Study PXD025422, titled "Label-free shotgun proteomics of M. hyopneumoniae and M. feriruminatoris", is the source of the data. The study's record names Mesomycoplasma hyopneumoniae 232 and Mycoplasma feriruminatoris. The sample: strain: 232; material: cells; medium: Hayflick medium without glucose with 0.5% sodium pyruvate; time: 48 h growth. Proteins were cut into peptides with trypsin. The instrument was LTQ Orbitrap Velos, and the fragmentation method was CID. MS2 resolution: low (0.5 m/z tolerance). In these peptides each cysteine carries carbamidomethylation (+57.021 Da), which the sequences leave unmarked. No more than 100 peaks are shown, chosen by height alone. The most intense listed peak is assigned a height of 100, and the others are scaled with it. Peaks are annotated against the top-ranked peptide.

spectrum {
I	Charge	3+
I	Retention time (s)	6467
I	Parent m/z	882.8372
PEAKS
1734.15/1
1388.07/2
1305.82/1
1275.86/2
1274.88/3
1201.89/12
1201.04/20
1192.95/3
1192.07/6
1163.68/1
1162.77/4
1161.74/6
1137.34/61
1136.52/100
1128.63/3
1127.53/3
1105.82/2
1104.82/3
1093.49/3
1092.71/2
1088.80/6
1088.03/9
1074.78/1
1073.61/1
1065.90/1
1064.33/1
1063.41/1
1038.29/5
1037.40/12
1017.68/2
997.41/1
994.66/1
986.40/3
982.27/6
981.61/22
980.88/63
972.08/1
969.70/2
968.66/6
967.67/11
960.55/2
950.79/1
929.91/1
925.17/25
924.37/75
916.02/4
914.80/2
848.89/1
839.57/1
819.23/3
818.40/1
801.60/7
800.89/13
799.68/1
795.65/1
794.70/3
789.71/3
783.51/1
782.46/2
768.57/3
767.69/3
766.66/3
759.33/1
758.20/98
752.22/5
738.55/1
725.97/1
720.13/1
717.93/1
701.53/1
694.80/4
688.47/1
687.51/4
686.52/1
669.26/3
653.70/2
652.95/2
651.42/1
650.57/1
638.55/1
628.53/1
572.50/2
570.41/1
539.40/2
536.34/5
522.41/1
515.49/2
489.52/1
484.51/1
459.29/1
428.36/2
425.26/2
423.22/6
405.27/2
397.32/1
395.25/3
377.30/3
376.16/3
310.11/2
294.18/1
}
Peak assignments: b3+ (376.16), y4+ (428.36), b6+ (687.51), b6+ isotope (688.47), y13++ (694.80), y21+++ (758.20), b7-H2O+ (782.46), b7-H2O+ isotope (783.51), y22+++ (800.89), y17++ (924.37), y9+ (967.67), y9+ isotope (968.66), y18++ (980.88), y19++ (1037.40), y20++ (1088.03), y10+ (1104.82), y10+ isotope (1105.82), y21++ (1136.52), y11+ (1161.74), y11+ isotope (1162.77), y22++ (1201.04), y12+ (1274.88), y12+ isotope (1275.86)
Potential peptides:
- FVEPTLINPTFIIGHPIEISPLAK: 0.99
PTMs: none | Elemental formula: C127H200N28O33 | Theoretical neutral mass: 2645.4833 Da | Matched intensity: 62% | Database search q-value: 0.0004 | Protein match: Lysine--tRNA ligase (lysS, Q4A8F8) | Residues: 364-387 | Organism: Mesomycoplasma hyopneumoniae | Neutral mass: 2645.490 Da